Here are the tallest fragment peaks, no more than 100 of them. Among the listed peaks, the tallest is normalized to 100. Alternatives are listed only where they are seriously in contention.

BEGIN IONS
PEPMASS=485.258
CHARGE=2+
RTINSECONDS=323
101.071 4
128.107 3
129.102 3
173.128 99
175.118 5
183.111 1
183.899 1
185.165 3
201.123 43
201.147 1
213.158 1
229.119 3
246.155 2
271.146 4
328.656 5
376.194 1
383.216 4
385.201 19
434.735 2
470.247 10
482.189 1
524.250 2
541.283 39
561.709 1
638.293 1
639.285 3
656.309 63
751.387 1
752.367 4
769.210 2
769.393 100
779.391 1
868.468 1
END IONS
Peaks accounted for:
175.118 y1
246.155 y2
383.216 y3
470.247 y4
541.283 y5
271.146 y5²⁺
656.309 y6
328.656 y6²⁺
769.393 y7
385.201 y7²⁺
868.468 y8
434.735 y8²⁺
201.123 b2
524.250 y5-NH3
638.293 y6-H2O
639.285 y6-NH3
751.387 y7-H2O
752.367 y7-NH3
376.194 y7-H2O²⁺
183.111 b2-H2O
173.128 a2
185.165 internal-VI-CO
213.158 internal-VI
229.119 internal-ID
Best hit: TVIDASHAR
Certainty: 99%
PTMs: none; Elemental formula: C40H68N14O14; Cleavages seen: 8 of 8; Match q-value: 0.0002; From protein: Phosphoenolpyruvate-protein phosphotransferase (ptsP, A0A4P9CE02); Residues: 486-494; Species: Eubacterium maltosivorans; Measured neutral mass: 968.501 Da; Order not shown by the fragments: none

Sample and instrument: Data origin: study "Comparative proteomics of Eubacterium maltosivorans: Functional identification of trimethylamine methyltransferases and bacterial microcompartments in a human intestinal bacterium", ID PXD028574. The analysed material came from Eubacterium maltosivorans. Cell pellets were sonicated, reduced (DTT), denatured (urea), alkylated (acrylamide), cleaned up by PAC on speedbeads, trypsin-digested overnight; peptides analysed by nanoLC-MS/MS on an Orbitrap Exploris 480. Sample details: material: cells; medium: basal medium with 2.5 g/L peptone and 2.5 g/L yeast extract; time: late exponential phase. Digestion of the proteins employed trypsin. The peptide ions were fragmented by HCD; the mass spectrometer was Orbitrap Exploris 480.